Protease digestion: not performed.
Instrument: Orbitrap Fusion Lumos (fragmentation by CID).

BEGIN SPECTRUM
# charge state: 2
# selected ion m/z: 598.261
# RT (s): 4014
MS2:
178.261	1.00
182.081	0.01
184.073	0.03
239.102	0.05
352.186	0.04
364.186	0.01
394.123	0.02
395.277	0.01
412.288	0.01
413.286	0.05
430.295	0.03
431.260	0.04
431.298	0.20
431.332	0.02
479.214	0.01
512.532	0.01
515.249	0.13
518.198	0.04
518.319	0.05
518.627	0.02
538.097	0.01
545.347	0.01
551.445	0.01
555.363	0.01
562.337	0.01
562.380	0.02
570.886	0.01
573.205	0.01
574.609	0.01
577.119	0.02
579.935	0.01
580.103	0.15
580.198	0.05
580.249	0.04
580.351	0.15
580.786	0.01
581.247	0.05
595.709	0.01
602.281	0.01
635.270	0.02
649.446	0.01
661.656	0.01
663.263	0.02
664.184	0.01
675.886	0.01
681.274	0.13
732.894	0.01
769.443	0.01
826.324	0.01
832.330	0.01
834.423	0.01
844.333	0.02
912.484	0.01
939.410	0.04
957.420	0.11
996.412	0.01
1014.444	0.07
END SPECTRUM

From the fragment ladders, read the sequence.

Precursor m/z = 598.261, charge = 2+, neutral mass = 1194.507 Da.

y series, read from the C-terminus, beginning at water plus a proton (19.018):
y1 182.081: +163.063 = Y
y2 239.102: +57.021 = G
y3 352.186: +113.084 = L/I
y4 515.249: +163.063 = Y
y5 602.281: +87.032 = S
y7 832.330: +230.049 = possibly D + D
Taking the last y ion from MH+ leaves 363.18 = a gap of unknown composition

b ladder, read from the N-terminal end, beginning with a proton (1.007):
b? 364.186: +363.179 = a gap of unknown composition
b? 479.214: +115.028 = D
b? 681.274: +202.060 = possibly A + M, or C + V, or D + S
b? 844.333: +163.059 = Y
b? 957.420: +113.087 = L/I
b? 1014.444: +57.024 = G
Between the last b ion and the whole peptide (MH+ - H2O): 163.06 = Y

Across the two ladders, b 479.214 to the complement of y 602.281: 115.03 = D

Sequence with mass gaps: <gap 363.179>DDSYLGY. Read L as L or I.

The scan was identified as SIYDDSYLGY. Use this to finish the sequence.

- SIY: calculated 363.179, observed 363.179
Calculated mass 1194.508 Da; observed 1194.507 Da.

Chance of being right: 0.99
Peaks accounted for: b(6) at 681.274; y(4) at 515.249; b(8) at 957.420; b(9) at 1014.444; y(2) at 239.102; b(8)-H2O at 939.410; y(3) at 352.186; b(7) at 844.333; int(YDD) at 394.123; b(6)-H2O at 663.263; b(3) at 364.186; y(5) at 602.281; b(7)-H2O at 826.324; y(7) at 832.330; b(4) at 479.214; y(1) at 182.081